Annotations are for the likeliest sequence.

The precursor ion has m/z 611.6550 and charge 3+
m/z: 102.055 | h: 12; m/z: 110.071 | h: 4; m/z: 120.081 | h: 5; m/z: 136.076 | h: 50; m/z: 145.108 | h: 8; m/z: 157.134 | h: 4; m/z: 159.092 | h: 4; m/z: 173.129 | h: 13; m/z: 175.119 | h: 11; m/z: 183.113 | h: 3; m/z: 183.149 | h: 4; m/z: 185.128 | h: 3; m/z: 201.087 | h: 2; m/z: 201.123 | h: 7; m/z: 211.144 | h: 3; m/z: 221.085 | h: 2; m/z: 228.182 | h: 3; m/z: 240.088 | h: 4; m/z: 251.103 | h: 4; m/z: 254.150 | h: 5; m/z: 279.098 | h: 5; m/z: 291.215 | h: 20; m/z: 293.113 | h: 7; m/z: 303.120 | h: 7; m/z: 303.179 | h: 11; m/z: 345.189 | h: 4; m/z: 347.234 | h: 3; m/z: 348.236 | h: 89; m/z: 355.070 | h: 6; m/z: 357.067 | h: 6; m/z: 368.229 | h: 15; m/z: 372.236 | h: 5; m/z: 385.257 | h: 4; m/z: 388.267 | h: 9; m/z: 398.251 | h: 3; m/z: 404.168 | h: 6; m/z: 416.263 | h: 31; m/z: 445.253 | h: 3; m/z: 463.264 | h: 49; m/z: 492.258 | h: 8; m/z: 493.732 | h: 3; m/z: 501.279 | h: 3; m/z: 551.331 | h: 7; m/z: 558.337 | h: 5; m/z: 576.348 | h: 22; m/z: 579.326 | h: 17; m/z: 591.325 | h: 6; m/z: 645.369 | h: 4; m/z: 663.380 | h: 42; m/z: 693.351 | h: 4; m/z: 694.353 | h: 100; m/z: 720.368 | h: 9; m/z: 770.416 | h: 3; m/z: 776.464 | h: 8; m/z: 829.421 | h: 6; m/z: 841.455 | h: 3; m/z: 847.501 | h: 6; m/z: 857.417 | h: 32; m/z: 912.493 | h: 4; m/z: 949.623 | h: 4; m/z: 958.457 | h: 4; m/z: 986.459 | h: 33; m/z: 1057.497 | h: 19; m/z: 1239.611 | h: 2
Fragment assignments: [(291.215, "y1+ +K[iTRAQ4plex]"), (348.236, "y2+ +G"), (463.264, "y3+ +N[Deamidated]"), (576.348, "y4+ +L"), (663.380, "y5+ +S"), (776.464, "y6+ +L"), (847.501, "y7+ +A"), (303.179, "b2+ +[iTRAQ4plex]-GT"), (416.263, "b3+ +I"), (579.326, "b4+ +Y"), (694.353, "b5+ +D"), (857.417, "b6+ +Y"), (986.459, "b7+ +E"), (1057.497, "b8+ +A"), (445.253, "y3-H2O+"), (558.337, "y4-H2O+"), (645.369, "y5-H2O+"), (398.251, "b3-H2O+"), (1239.611, "b10-H2O+"), (388.267, "a3+"), (551.331, "a4+"), (829.421, "a6+"), (157.134, "AL-CO internal"), (173.129, "LS-CO internal"), (183.113, "LS-H2O internal"), (185.128, "AL internal"), (201.087, "EA internal"), (201.123, "LS internal"), (251.103, "YD-CO internal"), (279.098, "YD internal"), (293.113, "YE internal"), (102.055, "imm(E)"), (136.076, "imm(Y)"), (145.108, "tag ion")]
Call: [iTRAQ4plex]-GTIYDYEALSLN[Deamidated]GK[iTRAQ4plex], probability 99%
PTMs: an iTRAQ 4-plex tag on the N-terminus, deamidation on N12 and an iTRAQ 4-plex tag on K14
Chemical formula: C77[13C]6H129N17[15N]2O27
Calculated monoisotopic mass: 1831.9447 Da
Error: -0.9 ppm
Matched intensity: 81%
Precursor neutral mass: 1831.943 Da
Stretches of unproven order: G1-T2

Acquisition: Organism(s): Mus musculus. Sample conditions: material: sperm; itraq mix: Cmtm4 knockout and wild type. Protease for the digest: trypsin. Instrument for these spectra: Q Exactive.